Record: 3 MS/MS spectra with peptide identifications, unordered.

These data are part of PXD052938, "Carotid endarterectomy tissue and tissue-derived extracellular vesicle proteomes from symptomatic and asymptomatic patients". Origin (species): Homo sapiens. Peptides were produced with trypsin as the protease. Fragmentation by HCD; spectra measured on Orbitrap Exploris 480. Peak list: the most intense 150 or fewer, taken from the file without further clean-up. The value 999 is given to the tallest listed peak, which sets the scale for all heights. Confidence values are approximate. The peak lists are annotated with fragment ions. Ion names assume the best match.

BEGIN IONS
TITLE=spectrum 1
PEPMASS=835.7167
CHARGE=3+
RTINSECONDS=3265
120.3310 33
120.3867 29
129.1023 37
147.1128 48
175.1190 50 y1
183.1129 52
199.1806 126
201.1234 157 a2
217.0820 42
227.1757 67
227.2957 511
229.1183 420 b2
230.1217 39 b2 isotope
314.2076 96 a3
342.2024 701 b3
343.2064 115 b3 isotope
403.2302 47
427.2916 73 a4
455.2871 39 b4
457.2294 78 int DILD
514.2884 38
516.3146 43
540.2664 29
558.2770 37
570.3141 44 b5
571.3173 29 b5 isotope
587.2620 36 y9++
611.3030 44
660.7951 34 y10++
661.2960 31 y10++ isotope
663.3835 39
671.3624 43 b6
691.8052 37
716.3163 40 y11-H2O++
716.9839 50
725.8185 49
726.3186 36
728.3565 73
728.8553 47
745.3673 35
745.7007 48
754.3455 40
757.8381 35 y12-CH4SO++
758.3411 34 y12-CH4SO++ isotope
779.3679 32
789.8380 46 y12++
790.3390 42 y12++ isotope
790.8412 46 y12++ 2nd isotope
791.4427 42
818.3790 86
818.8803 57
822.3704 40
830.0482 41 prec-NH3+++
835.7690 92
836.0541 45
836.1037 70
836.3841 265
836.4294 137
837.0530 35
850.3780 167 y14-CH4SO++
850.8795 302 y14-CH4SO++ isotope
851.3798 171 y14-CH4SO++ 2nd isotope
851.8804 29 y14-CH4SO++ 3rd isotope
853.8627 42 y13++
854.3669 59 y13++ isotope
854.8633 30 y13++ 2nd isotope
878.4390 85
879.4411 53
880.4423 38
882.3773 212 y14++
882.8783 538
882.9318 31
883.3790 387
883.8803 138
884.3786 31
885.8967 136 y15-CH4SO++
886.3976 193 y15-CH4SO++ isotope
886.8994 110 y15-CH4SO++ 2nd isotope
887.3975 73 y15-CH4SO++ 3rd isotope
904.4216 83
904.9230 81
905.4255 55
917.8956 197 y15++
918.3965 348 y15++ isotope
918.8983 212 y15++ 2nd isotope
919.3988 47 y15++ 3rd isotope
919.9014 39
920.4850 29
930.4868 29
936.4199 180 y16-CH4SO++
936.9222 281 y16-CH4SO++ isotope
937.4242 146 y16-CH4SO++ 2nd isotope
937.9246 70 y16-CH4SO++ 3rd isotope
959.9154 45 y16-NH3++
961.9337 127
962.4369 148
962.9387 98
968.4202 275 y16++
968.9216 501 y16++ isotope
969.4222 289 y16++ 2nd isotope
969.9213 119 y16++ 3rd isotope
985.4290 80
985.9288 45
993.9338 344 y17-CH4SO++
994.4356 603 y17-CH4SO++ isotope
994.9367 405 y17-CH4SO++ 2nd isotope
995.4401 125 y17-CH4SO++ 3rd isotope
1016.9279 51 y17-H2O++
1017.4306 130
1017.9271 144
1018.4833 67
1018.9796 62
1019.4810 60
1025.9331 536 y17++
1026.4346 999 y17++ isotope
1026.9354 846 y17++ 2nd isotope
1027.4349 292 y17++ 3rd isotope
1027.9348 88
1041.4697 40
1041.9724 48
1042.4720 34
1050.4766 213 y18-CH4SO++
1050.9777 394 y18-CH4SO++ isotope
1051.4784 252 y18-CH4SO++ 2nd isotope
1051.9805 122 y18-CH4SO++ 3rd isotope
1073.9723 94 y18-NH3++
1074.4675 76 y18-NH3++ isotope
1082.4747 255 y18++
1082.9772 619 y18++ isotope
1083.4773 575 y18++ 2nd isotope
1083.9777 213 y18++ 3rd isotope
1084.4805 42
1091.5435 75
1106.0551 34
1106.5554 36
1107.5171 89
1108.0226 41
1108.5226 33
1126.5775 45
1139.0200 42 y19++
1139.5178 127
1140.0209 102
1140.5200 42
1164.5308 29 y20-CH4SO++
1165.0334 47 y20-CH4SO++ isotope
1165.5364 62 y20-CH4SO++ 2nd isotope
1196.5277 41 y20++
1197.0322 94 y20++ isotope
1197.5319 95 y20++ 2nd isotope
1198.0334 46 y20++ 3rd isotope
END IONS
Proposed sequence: LDILDTAGQEEFGAM[+15.9949]REQYM[+15.9949]R
Probability: 0.99
Other candidates: none close

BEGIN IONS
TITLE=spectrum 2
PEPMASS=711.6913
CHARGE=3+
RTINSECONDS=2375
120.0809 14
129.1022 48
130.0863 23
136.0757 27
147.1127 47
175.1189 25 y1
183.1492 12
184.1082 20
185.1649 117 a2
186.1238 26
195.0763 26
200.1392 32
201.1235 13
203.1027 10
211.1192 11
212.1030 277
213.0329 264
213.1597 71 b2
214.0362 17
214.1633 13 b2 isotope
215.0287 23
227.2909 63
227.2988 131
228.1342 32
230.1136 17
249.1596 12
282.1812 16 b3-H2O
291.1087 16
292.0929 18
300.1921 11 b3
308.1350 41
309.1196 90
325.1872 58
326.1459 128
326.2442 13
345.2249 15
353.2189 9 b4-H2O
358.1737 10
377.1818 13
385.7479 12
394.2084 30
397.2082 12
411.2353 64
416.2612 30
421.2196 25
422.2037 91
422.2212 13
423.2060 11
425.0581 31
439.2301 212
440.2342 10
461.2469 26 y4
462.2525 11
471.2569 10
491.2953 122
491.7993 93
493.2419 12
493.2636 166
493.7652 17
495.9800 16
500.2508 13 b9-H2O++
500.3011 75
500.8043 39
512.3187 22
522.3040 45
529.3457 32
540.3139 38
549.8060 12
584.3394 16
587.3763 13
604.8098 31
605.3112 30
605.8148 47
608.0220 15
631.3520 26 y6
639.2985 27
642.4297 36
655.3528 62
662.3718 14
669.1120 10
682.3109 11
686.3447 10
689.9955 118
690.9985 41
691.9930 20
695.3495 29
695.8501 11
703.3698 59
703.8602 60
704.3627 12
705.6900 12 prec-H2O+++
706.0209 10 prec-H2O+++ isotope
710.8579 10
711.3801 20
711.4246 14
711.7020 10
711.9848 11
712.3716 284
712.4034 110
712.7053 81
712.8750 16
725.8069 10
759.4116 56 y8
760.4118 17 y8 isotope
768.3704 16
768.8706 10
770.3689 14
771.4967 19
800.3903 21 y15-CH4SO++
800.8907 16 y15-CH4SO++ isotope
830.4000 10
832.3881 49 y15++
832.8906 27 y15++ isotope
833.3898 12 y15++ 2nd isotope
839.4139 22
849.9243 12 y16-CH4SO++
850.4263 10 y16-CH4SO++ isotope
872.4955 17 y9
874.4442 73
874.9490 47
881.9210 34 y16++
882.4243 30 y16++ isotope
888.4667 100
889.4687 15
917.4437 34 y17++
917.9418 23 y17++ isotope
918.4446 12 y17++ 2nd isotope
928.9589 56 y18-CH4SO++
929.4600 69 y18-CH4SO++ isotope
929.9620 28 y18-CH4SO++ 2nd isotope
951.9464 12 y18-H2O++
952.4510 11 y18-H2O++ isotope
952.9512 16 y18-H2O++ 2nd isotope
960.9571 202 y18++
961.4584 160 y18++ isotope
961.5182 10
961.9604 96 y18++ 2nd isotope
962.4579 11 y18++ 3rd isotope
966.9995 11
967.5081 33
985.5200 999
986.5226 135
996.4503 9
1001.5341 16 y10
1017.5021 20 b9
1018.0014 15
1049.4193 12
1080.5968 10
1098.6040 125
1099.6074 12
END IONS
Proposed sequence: VLSAVEDRM[+15.9949]DELGAGIAQSR
Probability: 0.90
Other candidates: none close
Likely interfering peptide: NPNLPPETVDSLK [z=2] - 147.1127 -> y1; 212.1030 -> b2; 326.1459 -> b3; 439.2301 -> b4; 462.2525 -> y4; 662.3718 -> y6; 888.4667 -> y8; 985.5200 -> y9; 1098.6040 -> y10

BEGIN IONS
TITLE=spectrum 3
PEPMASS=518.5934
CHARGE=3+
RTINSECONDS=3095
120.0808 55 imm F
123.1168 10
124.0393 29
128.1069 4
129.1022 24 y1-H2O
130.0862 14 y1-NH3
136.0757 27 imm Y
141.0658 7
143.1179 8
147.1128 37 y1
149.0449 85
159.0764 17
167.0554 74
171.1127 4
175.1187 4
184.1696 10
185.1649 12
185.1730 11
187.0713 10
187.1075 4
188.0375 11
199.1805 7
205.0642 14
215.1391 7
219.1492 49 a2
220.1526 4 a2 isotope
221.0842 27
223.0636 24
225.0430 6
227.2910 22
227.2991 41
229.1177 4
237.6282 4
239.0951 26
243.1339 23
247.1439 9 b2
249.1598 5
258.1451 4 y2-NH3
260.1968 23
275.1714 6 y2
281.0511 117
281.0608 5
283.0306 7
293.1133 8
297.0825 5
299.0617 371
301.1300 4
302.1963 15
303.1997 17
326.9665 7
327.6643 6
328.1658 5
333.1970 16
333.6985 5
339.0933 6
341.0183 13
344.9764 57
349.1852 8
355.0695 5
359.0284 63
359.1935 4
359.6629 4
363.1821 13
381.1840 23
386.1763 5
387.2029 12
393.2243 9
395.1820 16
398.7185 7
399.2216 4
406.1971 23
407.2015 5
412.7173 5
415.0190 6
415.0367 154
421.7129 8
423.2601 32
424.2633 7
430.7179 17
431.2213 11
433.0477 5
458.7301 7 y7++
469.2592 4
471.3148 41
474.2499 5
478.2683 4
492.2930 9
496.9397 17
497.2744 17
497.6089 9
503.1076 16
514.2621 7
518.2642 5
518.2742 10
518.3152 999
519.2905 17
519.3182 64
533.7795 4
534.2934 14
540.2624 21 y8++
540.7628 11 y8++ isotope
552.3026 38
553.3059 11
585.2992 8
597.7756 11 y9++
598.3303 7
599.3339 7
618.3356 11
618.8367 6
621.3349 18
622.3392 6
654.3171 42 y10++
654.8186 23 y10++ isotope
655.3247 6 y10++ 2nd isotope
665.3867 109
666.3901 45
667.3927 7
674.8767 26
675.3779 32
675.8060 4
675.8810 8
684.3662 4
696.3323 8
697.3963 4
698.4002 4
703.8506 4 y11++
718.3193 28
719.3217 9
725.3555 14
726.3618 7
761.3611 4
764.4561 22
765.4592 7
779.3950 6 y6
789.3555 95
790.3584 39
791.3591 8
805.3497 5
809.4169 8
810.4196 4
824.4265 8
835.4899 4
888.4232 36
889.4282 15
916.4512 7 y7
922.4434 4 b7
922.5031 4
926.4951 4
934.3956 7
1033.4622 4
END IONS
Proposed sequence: FVLDYHFEEVQK
Probability: 0.90
Other candidates: none close
Likely interfering peptide: GM[+15.9949]LREDAVLEYLK [z=3] - 205.0642 -> b2; 260.1968 -> y2; 423.2601 -> y3; 474.2499 -> b4; 552.3026 -> y4; 665.3867 -> y5; 718.3193 -> b6; 764.4561 -> y6; 789.3555 -> b7; 835.4899 -> y7; 888.4232 -> b8